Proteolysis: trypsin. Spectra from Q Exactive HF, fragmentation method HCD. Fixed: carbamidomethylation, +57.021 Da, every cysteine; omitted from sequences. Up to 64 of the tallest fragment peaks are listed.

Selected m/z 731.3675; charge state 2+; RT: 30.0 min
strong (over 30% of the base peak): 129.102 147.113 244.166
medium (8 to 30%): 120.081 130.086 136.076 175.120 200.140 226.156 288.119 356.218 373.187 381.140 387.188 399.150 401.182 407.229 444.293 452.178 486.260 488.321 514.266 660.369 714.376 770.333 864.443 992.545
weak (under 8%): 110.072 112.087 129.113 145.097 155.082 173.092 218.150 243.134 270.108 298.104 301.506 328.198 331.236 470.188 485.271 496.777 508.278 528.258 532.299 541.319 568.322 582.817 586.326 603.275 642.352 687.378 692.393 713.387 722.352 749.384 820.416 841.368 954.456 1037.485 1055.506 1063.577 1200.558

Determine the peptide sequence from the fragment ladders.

The neutral mass calculated from the precursor m/z 731.3675 and charge 2+ is 1460.720 Da.

We read the y series from the C-terminus, starting from water plus a proton (19.018):
y1 147.113: +128.095 = K
y2 244.166: +97.053 = P
y3 407.229: +163.063 = Y
y4 508.278: +101.049 = T
y6 692.393: +184.115 = a gap that fits A + L/I (order open)
y8 864.443: +172.050 = a gap that fits D + G (order open)
y9 992.545: +128.102 = K
y10 1063.577: +71.032 = A
MH+ - last y ion: 398.15 = a gap, left open

b series (read from the N-terminus; start 1.007, a proton):
b? 298.104: +297.097 = a gap that fits C(+57.02) + H (order open)
b? 399.150: +101.046 = T
b? 470.188: +71.038 = A
b? 770.333: +300.145 = a gap, left open
b? 841.368: +71.035 = A
b? 954.456: +113.088 = L/I
b? 1055.506: +101.050 = T
Gap between the last b ion and the whole peptide (MH+, less water): 388.21 = a gap, left open

Reading, N- to C-terminus: <297.097>TAK<172.050>ALTYPK (unresolved stretches are given as masses). L stands for leucine or isoleucine, which have the same mass.

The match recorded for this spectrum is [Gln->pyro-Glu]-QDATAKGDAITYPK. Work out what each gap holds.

297.097 = [Gln->pyro-Glu]-QDA (calculated 297.096)
172.050 = GD (calculated 172.048)
The whole peptide comes to 1460.715 Da, against 1460.720 measured.

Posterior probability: 99%
Fragment annotation: 129.10 (y1-H2O), 130.09 (y1-NH3), 136.08 (imm(Y)), 145.10 (int. AT-CO), 147.11 (y1), 155.08 (int. AT-H2O), 173.09 (int. AT), 200.14 (int. AK), 226.16 (y2-H2O), 244.17 (y2), 270.11 (a3), 288.12 (int. DAT), 298.10 (b3), 381.14 (b4-H2O), 399.15 (b4), 407.23 (y3), 452.18 (b5-H2O), 470.19 (b5), 496.78 (y9++), 508.28 (y4), 528.26 (b11++), 532.30 (y10++), 582.82 (y11++), 692.39 (y6), 722.35 (p-H2O++), 770.33 (b8), 841.37 (b9), 864.44 (y8), 954.46 (b10), 992.55 (y9), 1037.49 (b11-H2O), 1055.51 (b11), 1063.58 (y10), 1200.56 (b12-H2O)